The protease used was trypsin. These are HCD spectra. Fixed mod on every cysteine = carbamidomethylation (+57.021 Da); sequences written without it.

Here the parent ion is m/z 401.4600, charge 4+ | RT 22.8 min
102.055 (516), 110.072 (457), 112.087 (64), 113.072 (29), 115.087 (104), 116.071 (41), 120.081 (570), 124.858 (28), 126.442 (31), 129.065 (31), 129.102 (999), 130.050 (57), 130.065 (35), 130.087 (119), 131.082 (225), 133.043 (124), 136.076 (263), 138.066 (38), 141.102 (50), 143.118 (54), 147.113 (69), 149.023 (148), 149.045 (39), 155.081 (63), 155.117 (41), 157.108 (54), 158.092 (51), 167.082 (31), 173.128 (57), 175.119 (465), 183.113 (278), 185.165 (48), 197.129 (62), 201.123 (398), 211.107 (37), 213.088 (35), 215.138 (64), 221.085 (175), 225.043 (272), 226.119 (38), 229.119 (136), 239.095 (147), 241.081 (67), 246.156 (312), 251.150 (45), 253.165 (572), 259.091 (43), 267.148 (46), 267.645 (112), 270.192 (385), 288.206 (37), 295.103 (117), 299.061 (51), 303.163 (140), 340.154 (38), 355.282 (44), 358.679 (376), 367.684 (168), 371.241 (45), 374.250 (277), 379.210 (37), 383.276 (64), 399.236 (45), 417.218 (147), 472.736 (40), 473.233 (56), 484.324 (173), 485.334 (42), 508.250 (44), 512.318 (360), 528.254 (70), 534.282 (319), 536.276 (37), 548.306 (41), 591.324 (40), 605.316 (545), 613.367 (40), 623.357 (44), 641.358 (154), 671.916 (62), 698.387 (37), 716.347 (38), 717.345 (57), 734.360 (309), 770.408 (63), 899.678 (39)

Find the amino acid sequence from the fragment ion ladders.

The precursor ion at m/z 401.4600 carries charge 4+, so its neutral mass is 1601.811 Da.

y ions, from the C-terminus, starting at water plus a proton (19.018):
y1 175.119: +156.101 = R
y2 246.156: +71.037 = A
y3 374.250: +128.094 = K
y4 534.282: +160.032 = C(+57.02)
y5 605.316: +71.034 = A
y6 734.360: +129.044 = E
Subtract the last y ion from the whole peptide (MH+): 868.46 = unidentified residues

b series (read from the N-terminus; start 1.007, a proton):
b2 270.192: +269.185 = a mass that would fit L/I + R
b3 383.276: +113.084 = L/I
b4 512.318: +129.042 = E
b5 641.358: +129.040 = E
b6 770.408: +129.050 = E

Across the two ladders, b 770.408 to the complement of y 734.360: 99.06 = V

Combined: <269.185>LEEEVEACKAR. These steps give only the mass of each gap. Read L as L or I.

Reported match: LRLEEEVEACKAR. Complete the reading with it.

269.185 = LR (calculated 269.185)
Total: 1601.820 Da calculated, 1601.811 Da from the precursor.

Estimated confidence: high
Ions assigned:
mz,ion
102.055,imm E
112.087,imm R-NH3
133.043,imm C(cam)
157.108,y1-H2O
158.092,y1-NH3
175.119,y1
201.123,EV-CO internal
211.107,EV-H2O internal
229.119,EV internal
241.081,EE-H2O internal
246.156,y2
253.165,b2-NH3
259.091,EE internal
267.645,y4++
270.192,b2
303.163,y5++
355.282,a3
358.679,y6-H2O++
367.684,y6++
374.250,y3
383.276,b3
399.236,RLE internal
417.218,y7++
472.736,y8-H2O++
484.324,a4
512.318,b4
534.282,y4
605.316,y5
613.367,a5
641.358,b5
716.347,y6-H2O
734.360,y6
770.408,b6